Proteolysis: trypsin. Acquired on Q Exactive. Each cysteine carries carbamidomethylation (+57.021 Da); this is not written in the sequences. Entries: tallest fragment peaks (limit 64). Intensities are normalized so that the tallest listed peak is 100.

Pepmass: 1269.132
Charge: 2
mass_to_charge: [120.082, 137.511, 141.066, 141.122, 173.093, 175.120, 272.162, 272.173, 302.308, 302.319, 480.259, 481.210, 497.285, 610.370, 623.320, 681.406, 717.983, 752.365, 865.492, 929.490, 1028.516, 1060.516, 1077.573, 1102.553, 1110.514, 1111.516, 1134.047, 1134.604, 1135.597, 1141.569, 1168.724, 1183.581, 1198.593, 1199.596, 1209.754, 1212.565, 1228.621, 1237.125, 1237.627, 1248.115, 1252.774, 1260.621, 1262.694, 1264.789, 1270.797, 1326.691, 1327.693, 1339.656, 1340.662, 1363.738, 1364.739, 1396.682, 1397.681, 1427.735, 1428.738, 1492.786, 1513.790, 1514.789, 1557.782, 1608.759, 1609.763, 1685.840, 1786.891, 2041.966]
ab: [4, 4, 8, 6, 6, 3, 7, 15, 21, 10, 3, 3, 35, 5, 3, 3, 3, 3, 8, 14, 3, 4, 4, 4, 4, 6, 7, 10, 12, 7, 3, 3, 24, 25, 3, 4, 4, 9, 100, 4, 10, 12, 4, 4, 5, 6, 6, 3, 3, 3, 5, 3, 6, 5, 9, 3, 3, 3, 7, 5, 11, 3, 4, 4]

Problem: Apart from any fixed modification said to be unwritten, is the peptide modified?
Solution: Yes. Modification entry: oxidation on M17.

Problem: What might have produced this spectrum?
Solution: TAVFGFETQETKGPDTM[+15.9949]ALPQPR, 0.99

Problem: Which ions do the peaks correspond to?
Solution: 120.082 [imm. F]; 173.093 [b2]; 175.120 [y1]; 272.162 [b3]; 272.173 [y2]; 480.259 [y4-NH3]; 481.210 [internal FGFE]; 497.285 [y4]; 610.370 [y5]; 623.320 [b6]; 681.406 [y6]; 752.365 [b7]; 865.492 [y8-CH4SO]; 929.490 [y8]; 1060.516 [b20-H2O^2]; 1077.573 [y10-CH4SO]; 1110.514 [b10]; 1141.569 [y10]; 1198.593 [y11]; 1199.596 [y11 M+1]; 1237.125 [p-CH4SO^2]; 1260.621 [p-NH3^2]; 1262.694 [y12-CH4SO]; 1326.691 [y12]; 1327.693 [y12 M+1]; 1339.656 [b12]; 1340.662 [b12 M+1]; 1363.738 [y13-CH4SO]; 1364.739 [y13-CH4SO M+1]; 1396.682 [b13]; 1427.735 [y13]; 1492.786 [y14-CH4SO]; 1608.759 [b15]

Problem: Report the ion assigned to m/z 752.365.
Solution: The peak at m/z 752.365 belongs to b7, i.e. the first 7 residues (TAVFGFE), charge 1+.

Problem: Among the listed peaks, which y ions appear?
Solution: y1, y2, y4, y5, y6, y8, y10, y11, y12 and y13.

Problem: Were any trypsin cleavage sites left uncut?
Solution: 1 (after K12).

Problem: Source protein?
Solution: Major vault protein (MVP, Q3SYU9), residues 601 to 623.